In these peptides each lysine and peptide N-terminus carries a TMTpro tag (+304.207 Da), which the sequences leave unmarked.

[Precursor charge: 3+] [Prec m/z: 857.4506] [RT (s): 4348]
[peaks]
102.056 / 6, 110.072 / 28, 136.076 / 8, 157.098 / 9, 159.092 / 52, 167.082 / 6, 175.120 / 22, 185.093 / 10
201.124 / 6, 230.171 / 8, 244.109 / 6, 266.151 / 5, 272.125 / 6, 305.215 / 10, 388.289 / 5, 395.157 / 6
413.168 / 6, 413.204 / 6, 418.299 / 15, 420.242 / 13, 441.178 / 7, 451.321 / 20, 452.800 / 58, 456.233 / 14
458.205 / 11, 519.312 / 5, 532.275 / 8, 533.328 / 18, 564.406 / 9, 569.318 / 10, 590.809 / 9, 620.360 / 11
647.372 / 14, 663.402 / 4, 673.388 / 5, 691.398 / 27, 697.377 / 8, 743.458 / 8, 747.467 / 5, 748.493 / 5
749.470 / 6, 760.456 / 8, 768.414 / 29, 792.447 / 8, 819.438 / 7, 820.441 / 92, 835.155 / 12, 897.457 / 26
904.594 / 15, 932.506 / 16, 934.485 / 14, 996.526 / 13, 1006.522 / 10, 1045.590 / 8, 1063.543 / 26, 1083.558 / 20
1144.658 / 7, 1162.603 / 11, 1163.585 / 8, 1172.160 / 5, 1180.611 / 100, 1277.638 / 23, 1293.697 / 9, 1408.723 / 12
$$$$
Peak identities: 175.12 y1 | 456.23 y4 | 569.32 y5 | 697.38 y6 | 768.41 y7 | 897.46 y8 | 996.53 y9 | 1083.56 y10 | 1180.61 y11 | 590.81 y11²⁺ | 1293.70 y12 | 1408.72 y13 | 418.30 b1 | 533.33 b2 | 620.36 b3 | 691.40 b4 | 820.44 b5 | 1006.52 b6 | 1063.54 b7 | 1162.60 b8 | 1277.64 b9 | 1163.59 y11-NH3 | 673.39 b4-H2O | 663.40 a4 | 792.45 a5 | 157.10 int GV | 167.08 int PS-H2O | 185.09 int PS | 244.11 int WG | 272.13 int GVD | 413.20 int DLPS | 458.21 int WGVD | 102.06 imm E | 110.07 imm H | 159.09 imm W | 305.22 intact tag
Top hit: IDSAEWGVDLPSVEAQLGSHR (secure)
Modifications: only the fixed ones
Formula: C106[13C]7H177N29[15N]2O37
Calculated mass: 2569.3097 Da
Intensity explained: 70%
Cleavages seen: 18 of 20
Protein match: Plectin (Plec, Q9QXS1)
Protein's organism: Mus musculus
Order not fixed by the main ion series: G18-H20

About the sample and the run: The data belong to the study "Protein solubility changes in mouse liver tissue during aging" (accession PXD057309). Species of origin: Mus musculus. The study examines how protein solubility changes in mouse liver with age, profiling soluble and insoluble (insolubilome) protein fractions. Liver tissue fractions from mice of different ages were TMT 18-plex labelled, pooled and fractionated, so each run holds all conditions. Experimental condition: run type: fraction series; material: liver; fraction: 40. Digestion: trypsin. Peptides were fragmented with HCD and the spectra were recorded on Orbitrap Exploris 480.